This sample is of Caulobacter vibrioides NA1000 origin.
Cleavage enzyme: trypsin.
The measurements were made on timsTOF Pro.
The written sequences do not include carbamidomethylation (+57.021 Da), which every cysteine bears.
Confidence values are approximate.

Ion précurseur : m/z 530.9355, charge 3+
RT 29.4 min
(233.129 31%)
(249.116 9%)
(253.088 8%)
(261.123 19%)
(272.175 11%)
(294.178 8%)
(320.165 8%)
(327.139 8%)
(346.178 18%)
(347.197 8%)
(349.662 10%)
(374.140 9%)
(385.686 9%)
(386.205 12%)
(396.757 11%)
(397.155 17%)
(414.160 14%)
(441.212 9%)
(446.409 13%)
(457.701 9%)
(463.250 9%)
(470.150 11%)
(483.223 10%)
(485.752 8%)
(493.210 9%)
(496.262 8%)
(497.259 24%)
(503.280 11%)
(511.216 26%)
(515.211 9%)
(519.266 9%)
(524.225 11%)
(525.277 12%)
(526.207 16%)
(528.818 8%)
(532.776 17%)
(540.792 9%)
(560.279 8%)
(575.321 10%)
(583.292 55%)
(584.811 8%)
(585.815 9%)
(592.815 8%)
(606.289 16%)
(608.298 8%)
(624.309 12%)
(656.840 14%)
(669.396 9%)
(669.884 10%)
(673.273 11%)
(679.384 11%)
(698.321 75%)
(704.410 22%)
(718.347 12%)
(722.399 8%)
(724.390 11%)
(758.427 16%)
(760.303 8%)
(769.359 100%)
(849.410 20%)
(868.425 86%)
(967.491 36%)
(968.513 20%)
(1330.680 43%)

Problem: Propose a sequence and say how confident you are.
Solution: PYYSIVVADSHSPR, 99%

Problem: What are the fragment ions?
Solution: 769.359 (y7), 868.425 (y8), 698.321 (y6), 583.292 (y5), 1330.680 (y12), 967.491 (y9), 233.129 (a2), 511.216 (b4), 261.123 (b2), 606.289 (b5-H2O), 656.840 (y12-H2O++), 624.309 (b5), 272.175 (y2), 349.662 (y6++), 483.223 (a4), 493.210 (b4-H2O), 540.792 (y10++), 496.262 (y4)